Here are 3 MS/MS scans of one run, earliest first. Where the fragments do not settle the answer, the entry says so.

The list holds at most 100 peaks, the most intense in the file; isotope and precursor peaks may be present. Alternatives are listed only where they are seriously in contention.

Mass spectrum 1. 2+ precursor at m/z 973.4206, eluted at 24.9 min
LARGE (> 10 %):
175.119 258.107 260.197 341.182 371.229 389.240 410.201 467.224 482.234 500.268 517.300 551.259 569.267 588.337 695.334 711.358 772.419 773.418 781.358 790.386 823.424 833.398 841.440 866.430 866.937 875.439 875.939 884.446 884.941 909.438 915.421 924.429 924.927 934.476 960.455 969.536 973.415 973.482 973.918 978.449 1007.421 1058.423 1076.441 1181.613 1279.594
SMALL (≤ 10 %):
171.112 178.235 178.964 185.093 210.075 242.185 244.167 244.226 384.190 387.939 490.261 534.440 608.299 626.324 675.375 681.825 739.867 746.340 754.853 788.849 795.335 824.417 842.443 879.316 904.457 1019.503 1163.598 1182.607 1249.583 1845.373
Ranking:
1. LGTGGGGS[Phospho]PDKS[Phospho]PSAQELK (90%)
2. LGT[Phospho]GGGGSPDKS[Phospho]PSAQELK (5%)
Mods: phosphorylation on S8 and phosphorylation on S12 | Formula: C74H126N22O35P2 | Share of listed intensity explained: 57% | Residues the ladder does not order: L1-G2, T3-S8, P9-D10, L18-K19
Ions assigned (best match): y2 at 260.197, y3 at 389.240, y4 at 517.300, y5 at 588.337, y6 at 675.375, y7 at 772.419, y11 at 1279.594, b2 at 171.112, b10 at 879.316, b11 at 1007.421, y2-H2O at 242.185, y3-H2O at 371.229, y4-NH3 at 500.268, y8-H3PO4 at 841.440, y9-H3PO4 at 969.536, y11-H3PO4 at 1181.613, y16-H3PO4++ at 788.849, b7-H2O at 482.234, b8-H3PO4 at 569.267, b10-H3PO4 at 781.358, b11-H3PO4 at 909.438, b12-H3PO4 at 1076.441, a3 at 244.167, prec-H3PO4++ at 924.429, prec++ at 973.415, int. PS at 185.093, int. QE at 258.107, int. PDK at 341.182, int. PSAQ at 384.190, y7 isotope at 773.418, y8-H3PO4 isotope at 842.443, prec-H3PO4++ isotope at 924.927, prec++ isotope at 973.918, y11-H3PO4 isotope at 1182.607

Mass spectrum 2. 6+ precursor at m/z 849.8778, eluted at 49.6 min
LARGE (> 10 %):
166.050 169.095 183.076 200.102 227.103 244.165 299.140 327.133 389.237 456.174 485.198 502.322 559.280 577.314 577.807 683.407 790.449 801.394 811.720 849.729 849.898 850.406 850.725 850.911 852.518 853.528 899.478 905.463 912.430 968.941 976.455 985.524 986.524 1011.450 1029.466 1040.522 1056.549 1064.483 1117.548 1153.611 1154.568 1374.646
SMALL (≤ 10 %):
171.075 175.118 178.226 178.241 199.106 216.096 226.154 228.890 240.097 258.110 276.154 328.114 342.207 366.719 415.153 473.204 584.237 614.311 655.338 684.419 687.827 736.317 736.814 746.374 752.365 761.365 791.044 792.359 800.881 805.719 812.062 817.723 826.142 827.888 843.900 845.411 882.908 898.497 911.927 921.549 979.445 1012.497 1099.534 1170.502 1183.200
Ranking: unknown

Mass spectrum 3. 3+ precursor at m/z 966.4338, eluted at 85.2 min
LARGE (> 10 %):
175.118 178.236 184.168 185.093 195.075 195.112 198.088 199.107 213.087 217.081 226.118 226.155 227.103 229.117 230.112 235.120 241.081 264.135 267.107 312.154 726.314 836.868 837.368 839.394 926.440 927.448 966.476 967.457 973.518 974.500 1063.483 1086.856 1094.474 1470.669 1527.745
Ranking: unknown

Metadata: The biological material was derived from Mus musculus. Experimental condition: strain: C57; material: sensorimotor cortex homogenate; treatment: alpha-synuclein preformed fibrils; time: 3 months post-injection; extract: phosphopeptide enrichment (PolyMAC). For digestion, trypsin was used. How were the spectra acquired? On Orbitrap Fusion Lumos, using HCD.